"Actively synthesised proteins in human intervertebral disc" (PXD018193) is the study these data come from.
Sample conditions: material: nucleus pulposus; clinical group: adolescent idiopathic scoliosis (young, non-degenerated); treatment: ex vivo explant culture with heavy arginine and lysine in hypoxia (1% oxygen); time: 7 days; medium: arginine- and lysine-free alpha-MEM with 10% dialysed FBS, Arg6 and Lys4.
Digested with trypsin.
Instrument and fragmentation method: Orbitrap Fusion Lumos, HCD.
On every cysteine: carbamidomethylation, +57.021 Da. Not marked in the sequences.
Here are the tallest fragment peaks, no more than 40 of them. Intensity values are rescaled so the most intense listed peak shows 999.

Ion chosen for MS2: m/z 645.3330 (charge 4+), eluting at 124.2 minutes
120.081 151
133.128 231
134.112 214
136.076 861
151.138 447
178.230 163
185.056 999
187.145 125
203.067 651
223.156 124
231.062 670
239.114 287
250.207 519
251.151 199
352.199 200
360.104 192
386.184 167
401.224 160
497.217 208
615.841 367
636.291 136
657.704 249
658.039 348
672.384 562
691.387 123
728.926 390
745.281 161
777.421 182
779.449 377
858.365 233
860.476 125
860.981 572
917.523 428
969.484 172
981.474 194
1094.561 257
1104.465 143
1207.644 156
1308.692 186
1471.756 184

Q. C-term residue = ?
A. Lysine [K].

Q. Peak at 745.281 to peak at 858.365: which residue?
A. The difference is 113.084, which corresponds to leucine or isoleucine (L/I), residue mass 113.084.

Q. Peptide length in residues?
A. 21 residues.

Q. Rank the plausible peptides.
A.
1. DDEFTHLYTLIVR(+6.02)PDNTYEVK(+4.03), probability 0.99

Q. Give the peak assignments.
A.
151.138	y1
250.207	y2
969.484	y8
615.841	y10++
672.384	y11++
728.926	y12++
779.449	y13++
860.981	y14++
917.523	y15++
657.704	y16+++
691.387	y17+++
231.062	b2
360.104	b3
745.281	b6
858.365	b7
133.128	y1-H2O
134.112	y1-NH3
1104.465	b9-H2O
203.067	a2
223.156	HL-CO internal
239.114	TH internal
251.151	HL internal
352.199	THL internal
386.184	FTH internal
120.081	imm. F
136.076	imm. Y
658.039	y16+++ isotope

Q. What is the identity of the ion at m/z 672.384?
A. It is y11++ at m/z 672.384: the last 11 residues (IVRPDNTYEVK), charge 2+.